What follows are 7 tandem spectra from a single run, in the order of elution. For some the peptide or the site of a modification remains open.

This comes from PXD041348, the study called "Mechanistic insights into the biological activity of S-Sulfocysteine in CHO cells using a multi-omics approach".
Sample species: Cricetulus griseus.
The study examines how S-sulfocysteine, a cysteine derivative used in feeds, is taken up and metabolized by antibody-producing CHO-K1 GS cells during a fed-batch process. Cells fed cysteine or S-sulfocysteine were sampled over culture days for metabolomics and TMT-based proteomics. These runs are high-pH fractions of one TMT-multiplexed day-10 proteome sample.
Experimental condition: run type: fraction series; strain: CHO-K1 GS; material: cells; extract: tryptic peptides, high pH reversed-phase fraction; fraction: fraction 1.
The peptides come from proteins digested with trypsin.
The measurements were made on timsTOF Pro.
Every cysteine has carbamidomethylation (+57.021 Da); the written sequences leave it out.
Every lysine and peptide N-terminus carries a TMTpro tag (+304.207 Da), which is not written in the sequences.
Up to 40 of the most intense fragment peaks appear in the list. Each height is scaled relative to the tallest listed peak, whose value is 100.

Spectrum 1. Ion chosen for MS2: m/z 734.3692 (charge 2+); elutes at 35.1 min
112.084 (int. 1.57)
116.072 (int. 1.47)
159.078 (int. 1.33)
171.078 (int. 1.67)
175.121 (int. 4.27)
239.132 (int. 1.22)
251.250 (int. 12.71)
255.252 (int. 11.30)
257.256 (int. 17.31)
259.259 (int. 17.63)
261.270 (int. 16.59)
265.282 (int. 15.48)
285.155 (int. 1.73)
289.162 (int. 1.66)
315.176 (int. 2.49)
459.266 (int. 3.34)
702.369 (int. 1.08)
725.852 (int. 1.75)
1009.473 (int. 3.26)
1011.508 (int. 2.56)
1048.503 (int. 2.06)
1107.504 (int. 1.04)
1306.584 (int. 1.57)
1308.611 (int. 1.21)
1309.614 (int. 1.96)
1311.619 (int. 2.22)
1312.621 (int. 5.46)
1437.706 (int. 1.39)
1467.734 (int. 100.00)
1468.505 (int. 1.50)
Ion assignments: [(175.12, "y(1)"), (289.16, "y(2)"), (459.27, "y(4)"), (1048.50, "y(10)"), (1009.47, "b(7)"), (725.85, "precursor-NH3 2+"), (1467.73, "precursor")]
Proposed peptides:
1) DSTASQDVANR - favoured, 80%

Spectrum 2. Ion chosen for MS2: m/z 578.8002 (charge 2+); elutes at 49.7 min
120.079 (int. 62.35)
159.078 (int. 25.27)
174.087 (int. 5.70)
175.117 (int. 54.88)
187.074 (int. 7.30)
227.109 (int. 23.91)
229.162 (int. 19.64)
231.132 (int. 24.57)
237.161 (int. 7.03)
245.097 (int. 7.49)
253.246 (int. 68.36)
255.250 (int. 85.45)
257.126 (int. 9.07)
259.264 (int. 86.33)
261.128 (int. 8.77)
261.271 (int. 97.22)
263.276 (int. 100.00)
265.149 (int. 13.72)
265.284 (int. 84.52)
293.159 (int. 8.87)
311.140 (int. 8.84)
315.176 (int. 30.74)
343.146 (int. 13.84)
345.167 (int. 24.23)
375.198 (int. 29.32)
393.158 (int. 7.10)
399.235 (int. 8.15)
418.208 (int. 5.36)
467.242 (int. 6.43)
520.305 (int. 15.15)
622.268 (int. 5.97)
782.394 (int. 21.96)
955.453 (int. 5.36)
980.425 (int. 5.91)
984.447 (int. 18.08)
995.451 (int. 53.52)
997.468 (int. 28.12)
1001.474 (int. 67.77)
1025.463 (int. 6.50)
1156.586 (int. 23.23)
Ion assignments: [(175.12, "y(1)"), (375.20, "y(3)"), (520.31, "b(2)"), (782.39, "b(4)"), (1156.59, "precursor"), (120.08, "F immonium")]
Proposed peptides:
1) TNFDAER - outside chance, 30%

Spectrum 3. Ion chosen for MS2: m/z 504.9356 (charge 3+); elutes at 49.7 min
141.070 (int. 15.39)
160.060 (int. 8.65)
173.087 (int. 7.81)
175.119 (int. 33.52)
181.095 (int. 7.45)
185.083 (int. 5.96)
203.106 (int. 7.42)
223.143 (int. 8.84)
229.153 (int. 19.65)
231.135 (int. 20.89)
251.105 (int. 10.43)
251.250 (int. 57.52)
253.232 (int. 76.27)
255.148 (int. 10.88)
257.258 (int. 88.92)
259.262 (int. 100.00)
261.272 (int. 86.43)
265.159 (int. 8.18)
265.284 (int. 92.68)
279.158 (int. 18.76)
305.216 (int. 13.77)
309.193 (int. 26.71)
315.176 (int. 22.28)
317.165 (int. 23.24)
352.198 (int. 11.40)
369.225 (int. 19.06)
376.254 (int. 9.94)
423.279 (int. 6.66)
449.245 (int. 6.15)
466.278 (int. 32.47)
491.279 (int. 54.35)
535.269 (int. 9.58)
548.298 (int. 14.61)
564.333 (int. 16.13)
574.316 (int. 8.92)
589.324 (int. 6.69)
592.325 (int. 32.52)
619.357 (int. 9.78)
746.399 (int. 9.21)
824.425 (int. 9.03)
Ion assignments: [(175.12, "y(1)"), (369.23, "y(3)"), (466.28, "y(4)"), (824.43, "y(8)"), (376.25, "b(1)"), (491.28, "b(2)"), (592.33, "b(3)"), (746.40, "b(5)"), (255.15, "y(2)-NH3"), (352.20, "y(3)-NH3"), (574.32, "b(3)-H2O"), (564.33, "a(3)"), (305.22, "intact tag")]
Proposed peptides:
1) ADTPGEATPPPR - secure, 99%
Molecular formula: C59[13C]7H106N16[15N]2O22; Bond coverage: 8 of 11; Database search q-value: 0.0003; Species: Cricetulus griseus; Termini: one end was not made by the enzyme

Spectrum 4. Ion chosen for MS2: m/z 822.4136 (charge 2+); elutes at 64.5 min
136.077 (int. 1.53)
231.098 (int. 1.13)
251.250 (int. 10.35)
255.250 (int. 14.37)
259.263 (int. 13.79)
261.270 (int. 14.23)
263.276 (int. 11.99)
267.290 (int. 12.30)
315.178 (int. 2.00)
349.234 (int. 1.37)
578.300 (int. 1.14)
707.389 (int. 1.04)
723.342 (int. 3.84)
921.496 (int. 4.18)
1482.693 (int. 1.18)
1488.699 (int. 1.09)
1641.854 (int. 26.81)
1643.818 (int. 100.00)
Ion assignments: [(723.34, "y(6)"), (707.39, "b(4)"), (921.50, "b(6)"), (1643.82, "precursor"), (136.08, "Y immonium")]
Proposed peptides:
1) SSEVVDSNPYSR - uncertain, 60%

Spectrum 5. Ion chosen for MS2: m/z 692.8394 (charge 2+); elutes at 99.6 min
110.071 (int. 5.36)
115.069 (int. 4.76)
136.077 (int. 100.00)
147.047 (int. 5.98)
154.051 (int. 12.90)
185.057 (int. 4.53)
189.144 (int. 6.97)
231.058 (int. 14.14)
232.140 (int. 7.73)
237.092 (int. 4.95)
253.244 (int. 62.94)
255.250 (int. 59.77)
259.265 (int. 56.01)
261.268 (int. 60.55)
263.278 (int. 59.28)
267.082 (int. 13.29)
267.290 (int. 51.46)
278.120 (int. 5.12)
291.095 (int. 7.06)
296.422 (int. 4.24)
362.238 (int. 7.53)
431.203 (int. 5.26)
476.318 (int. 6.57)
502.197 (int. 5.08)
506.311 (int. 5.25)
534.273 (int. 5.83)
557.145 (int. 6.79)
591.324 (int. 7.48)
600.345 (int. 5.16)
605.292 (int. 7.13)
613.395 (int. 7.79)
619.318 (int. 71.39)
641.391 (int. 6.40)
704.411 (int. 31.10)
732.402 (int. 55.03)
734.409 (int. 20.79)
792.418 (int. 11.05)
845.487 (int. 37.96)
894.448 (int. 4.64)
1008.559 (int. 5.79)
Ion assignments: [(362.24, "b(1)"), (619.32, "b(3)"), (732.40, "b(4)"), (845.49, "b(5)"), (1008.56, "b(6)"), (591.32, "a(3)"), (704.41, "a(4)"), (136.08, "Y immonium")]
Proposed peptides:
1) GPCIIYNED - probable, 95%
Molecular formula: C54[13C]7H94N12[15N]2O20S; Bond coverage: 5 of 8; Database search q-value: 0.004; Termini: one end was not made by the enzyme

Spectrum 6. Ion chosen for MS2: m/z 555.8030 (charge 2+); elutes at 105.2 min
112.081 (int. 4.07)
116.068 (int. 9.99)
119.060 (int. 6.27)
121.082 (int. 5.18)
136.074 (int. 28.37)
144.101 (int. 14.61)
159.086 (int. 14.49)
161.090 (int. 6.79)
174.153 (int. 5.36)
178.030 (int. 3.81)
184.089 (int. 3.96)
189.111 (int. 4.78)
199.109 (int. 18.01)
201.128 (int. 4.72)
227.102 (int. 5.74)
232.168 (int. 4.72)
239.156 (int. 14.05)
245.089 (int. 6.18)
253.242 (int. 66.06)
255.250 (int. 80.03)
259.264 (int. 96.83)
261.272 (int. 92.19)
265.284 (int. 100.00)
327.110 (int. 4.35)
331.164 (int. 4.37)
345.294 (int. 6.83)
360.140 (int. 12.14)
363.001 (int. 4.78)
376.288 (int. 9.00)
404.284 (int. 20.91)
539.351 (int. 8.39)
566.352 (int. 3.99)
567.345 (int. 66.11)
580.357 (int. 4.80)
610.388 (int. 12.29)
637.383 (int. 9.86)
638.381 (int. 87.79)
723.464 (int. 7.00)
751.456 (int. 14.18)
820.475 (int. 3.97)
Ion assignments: [(360.14, "y(3)"), (404.28, "b(1)"), (567.35, "b(2)"), (638.38, "b(3)"), (376.29, "a(1)"), (539.35, "a(2)"), (610.39, "a(3)"), (136.07, "Y immonium")]
Proposed peptides:
1) VYALPED - favoured, 80%

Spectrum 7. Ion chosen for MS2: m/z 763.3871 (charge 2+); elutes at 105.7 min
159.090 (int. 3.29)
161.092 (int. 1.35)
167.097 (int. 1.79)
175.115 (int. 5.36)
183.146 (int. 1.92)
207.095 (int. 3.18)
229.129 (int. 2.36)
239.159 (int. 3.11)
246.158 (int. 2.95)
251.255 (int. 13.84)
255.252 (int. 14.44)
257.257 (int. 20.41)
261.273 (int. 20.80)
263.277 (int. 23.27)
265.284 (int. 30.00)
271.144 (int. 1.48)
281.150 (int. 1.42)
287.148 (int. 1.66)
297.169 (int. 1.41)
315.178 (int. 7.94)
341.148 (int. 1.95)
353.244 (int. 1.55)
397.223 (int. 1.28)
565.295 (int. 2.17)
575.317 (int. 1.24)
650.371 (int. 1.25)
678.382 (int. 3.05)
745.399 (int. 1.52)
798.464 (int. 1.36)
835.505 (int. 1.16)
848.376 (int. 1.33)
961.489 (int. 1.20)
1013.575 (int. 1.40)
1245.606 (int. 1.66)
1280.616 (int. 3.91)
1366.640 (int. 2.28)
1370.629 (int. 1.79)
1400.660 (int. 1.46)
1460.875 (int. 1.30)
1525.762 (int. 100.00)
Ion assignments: [(246.16, "y(2)"), (848.38, "y(7)"), (961.49, "y(8)"), (565.30, "b(2)"), (678.38, "b(3)"), (1280.62, "b(8)"), (229.13, "y(2)-NH3"), (1525.76, "precursor")]
Proposed peptides:
1) MELPENFDAR - uncertain, 50%